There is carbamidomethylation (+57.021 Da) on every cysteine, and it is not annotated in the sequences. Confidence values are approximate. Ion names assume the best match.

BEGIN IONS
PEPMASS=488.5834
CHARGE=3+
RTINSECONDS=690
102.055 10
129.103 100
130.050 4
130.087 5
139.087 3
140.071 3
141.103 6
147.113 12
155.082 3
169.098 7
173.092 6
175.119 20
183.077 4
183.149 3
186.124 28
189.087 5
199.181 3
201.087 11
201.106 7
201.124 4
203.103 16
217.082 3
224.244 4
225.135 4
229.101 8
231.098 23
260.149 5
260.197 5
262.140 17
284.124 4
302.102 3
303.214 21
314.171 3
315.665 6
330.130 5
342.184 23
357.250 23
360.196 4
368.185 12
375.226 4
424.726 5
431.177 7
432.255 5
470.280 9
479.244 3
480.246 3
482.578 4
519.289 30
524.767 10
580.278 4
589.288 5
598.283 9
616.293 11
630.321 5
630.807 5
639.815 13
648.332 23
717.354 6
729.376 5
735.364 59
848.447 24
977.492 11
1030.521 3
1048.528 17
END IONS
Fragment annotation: 102.055 immonium E; 169.098 b2-NH3; 173.092 int. EA-CO; 175.119 y1; 183.077 int. EA-H2O; 186.124 b2; 189.087 int. SE-CO; 201.087 int. EA; 201.124 int. LS; 203.103 int. TE-CO; 217.082 int. SE; 231.098 int. TE; 260.149 y4^2; 303.214 y2; 314.171 int. AEL; 315.665 y5-H2O^2; 330.130 int. EAE; 368.185 y6^2; 424.726 y7^2; 431.177 int. TEAE; 432.255 y3; 480.246 y8-H2O^2; 482.578 prec-H2O^3; 519.289 y4; 524.767 y9^2; 580.278 y10-H2O^2; 589.288 y10^2; 598.283 b6-H2O; 616.293 b6; 630.321 y5-H2O; 630.807 y11-H2O^2; 639.815 y11^2; 648.332 y5; 717.354 y6-H2O; 729.376 b7; 735.364 y6; 848.447 y7; 977.492 y8; 1030.521 y9-H2O; 1048.528 y9
Leading candidate: GKTEAELSESEKR
Reliability: almost certain
Chemical formula: C59H102N18O25 | Theoretical neutral mass: 1462.7264 Da | Error: +1.4 ppm | Bonds covered: 11 of 12 | Precursor neutral mass: 1462.728 Da

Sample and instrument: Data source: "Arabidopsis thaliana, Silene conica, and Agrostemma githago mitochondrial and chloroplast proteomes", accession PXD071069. Digestion protease: trypsin. The mass spectrometer used was Q Exactive HF, with HCD as the fragmentation method.